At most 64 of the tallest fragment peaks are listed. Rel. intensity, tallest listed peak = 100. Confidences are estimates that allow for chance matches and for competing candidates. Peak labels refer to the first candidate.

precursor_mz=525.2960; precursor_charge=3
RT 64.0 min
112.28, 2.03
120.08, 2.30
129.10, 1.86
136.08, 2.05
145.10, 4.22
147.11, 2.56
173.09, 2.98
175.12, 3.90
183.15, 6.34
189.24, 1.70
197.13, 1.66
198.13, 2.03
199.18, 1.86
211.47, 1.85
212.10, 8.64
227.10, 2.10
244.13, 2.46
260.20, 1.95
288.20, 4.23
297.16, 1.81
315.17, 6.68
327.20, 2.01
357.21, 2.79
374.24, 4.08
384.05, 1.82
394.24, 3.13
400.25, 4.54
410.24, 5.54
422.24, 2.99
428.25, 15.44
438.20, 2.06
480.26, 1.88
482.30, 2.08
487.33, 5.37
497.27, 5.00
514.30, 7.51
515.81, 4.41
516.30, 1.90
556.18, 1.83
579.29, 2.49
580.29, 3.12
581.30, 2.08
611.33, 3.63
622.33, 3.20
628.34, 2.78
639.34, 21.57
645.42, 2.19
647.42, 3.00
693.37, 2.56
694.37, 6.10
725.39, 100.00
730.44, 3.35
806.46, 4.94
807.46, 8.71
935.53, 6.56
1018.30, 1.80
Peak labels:
- 175.12: y1 +R
- 288.20: y2 +I
- 514.30: y4 +PE
- 628.34: y5 +N
- 725.39: y6 +P
- 935.53: y8 +PI
- 173.09: b2 +TA
- 244.13: b3 +A
- 315.17: b4 +A
- 428.25: b5 +L
- 639.34: b7 +PN
- 497.27: y4-NH3
- 297.16: b4-H2O
- 410.24: b5-H2O
- 622.33: b7-NH3
- 145.10: a2
- 400.25: a5
- 212.10: internal PN
- 227.10: internal PE
- 327.20: internal AAAL
- 422.24: internal LPNP
- 438.20: internal PNPE
Interpretation: TAAALPNPIPNPEIR
How sure: 99%
Other candidates: -
PTMs: none; Theoretical neutral mass: 1572.8624 Da; Intensity explained: 68%; Bond coverage: 10 of 14; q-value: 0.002; Protein: Aldehyde dehydrogenase X, mitochondrial (Aldh1b1, Q66HF8); Organism: Rattus norvegicus; Measured neutral mass: 1572.866 Da; Specificity: one end was not made by the enzyme; Order taken from the database: T1-A2, P6-N7, P8-I9, P12-E13

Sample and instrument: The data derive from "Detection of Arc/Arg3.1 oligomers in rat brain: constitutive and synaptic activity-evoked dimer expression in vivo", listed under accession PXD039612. Organism(s): Rattus norvegicus. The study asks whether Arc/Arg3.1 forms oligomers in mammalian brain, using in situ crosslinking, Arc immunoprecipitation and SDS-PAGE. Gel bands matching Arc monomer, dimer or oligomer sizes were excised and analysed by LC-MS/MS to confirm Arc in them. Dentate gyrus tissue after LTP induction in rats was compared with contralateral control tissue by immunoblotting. The protein sample was treated with trypsin for digestion. The measurements used Orbitrap Exploris 480 as the mass spectrometer and HCD for fragmentation.